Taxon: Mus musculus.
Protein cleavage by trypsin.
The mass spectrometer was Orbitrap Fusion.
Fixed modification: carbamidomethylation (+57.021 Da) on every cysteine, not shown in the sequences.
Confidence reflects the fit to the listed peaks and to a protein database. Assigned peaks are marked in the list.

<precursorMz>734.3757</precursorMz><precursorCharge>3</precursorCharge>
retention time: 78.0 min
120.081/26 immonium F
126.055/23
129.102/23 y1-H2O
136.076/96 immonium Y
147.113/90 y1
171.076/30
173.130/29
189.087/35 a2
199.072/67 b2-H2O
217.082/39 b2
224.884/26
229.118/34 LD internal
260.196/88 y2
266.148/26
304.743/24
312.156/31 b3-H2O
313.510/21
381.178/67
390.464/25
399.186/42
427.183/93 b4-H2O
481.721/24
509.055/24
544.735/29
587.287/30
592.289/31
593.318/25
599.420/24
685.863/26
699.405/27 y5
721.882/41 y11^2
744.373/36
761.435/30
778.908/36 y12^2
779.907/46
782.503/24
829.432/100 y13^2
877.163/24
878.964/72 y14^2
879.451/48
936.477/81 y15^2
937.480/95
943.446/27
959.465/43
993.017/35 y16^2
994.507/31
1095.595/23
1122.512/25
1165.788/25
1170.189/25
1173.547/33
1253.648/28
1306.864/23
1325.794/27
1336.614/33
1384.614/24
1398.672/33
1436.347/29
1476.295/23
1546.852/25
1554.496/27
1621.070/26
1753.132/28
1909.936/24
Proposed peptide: ESLDVTNPRDFIDYYLIK - 99%
PTMs: none
Calculated mass: 2200.1052 Da
Precursor error: +0.0 ppm
Cleavages seen: 9 of 17
Observed mass: 2200.105 Da
Residues whose order the peaks leave open: E1-S2, P8-D13, Y14-L16